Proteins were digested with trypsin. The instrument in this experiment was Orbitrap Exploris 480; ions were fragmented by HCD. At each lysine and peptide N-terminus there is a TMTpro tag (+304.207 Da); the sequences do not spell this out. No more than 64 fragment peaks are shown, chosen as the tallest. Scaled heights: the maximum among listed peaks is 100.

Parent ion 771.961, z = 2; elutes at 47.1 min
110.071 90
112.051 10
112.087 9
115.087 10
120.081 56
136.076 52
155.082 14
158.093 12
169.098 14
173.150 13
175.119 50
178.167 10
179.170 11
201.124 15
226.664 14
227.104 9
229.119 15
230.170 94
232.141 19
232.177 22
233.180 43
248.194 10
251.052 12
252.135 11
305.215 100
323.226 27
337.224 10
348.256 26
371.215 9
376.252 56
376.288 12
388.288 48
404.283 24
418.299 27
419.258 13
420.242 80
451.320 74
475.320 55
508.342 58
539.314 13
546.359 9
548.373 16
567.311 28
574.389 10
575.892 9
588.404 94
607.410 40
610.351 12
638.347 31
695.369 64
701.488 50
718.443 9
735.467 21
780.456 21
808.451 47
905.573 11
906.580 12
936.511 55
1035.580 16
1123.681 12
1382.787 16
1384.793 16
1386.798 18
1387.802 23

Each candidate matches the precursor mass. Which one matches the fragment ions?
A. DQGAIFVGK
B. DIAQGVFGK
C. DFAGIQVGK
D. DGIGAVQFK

C.

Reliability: 0.99
Peak assignments: imm(F) = 120.081, intact tag = 305.215, b1 = 420.242, y1 = 451.320, y2 = 508.342, a2 = 539.314, b2 = 567.311, y3 = 607.410, a3 = 610.351, b3 = 638.347, b4 = 695.369, y4-17 = 718.443, y4 = 735.467, a5 = 780.456, b5 = 808.451, y6 = 905.573, y6 M+1 = 906.580, b6 = 936.511, b7 = 1035.580, y8 = 1123.681